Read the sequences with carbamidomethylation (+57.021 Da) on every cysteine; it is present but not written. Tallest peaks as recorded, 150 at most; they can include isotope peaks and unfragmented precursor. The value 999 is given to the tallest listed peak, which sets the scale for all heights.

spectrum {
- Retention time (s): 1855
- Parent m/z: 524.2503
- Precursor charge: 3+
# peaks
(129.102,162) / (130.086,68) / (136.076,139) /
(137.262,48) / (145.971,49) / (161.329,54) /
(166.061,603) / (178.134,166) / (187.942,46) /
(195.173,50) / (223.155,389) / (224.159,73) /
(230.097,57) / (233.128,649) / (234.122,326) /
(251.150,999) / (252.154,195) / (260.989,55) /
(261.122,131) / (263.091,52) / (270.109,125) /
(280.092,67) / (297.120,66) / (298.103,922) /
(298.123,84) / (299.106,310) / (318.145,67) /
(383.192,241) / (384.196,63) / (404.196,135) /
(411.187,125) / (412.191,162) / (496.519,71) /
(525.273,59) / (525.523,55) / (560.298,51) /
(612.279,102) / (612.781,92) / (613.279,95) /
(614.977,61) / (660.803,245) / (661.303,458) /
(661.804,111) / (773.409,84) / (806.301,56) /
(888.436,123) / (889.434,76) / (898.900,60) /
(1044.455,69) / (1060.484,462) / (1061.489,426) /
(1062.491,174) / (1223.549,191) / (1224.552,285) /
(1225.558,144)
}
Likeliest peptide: LHPYGDDNVRPCK (very high, 99%)
Modifications: only the fixed ones | Chemical formula: C67H103N21O21S | Calculated mass: 1569.7358 Da | Precursor mass error: -4.3 ppm | Share of listed intensity explained: 47% | Bonds covered: 7 of 12 | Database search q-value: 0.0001 | Precursor neutral mass: 1569.729 Da
Marked peaks:
mz,ion
404.196,y3
560.298,y4
773.409,y6
888.436,y7
1060.484,y9
1223.549,y10
612.279,y10^2
660.803,y11^2
251.150,b2
129.102,y1-18
130.086,y1-17
223.155,a2
318.145,int. PYG
136.076,Y immonium
224.159,a2 iso1
252.154,b2 iso1
612.781,y10^2 iso1
613.279,y10^2 iso2
889.434,y7 iso1
1061.489,y9 iso1
1062.491,y9 iso2
1224.552,y10 iso1
1225.558,y10 iso2

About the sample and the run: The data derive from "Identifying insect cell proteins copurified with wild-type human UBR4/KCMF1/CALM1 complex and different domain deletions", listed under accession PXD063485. Origin (species): Trichoplusia ni. Conditions of this sample: strain: High Five cells; material: purified recombinant human UBR4/KCMF1/CALM1 complex with copurified insect proteins; extract: HisTrap affinity and size-exclusion purification. Enzyme used for proteolysis: trypsin. Peptides were fragmented with HCD and the spectra were recorded on Orbitrap Exploris 480.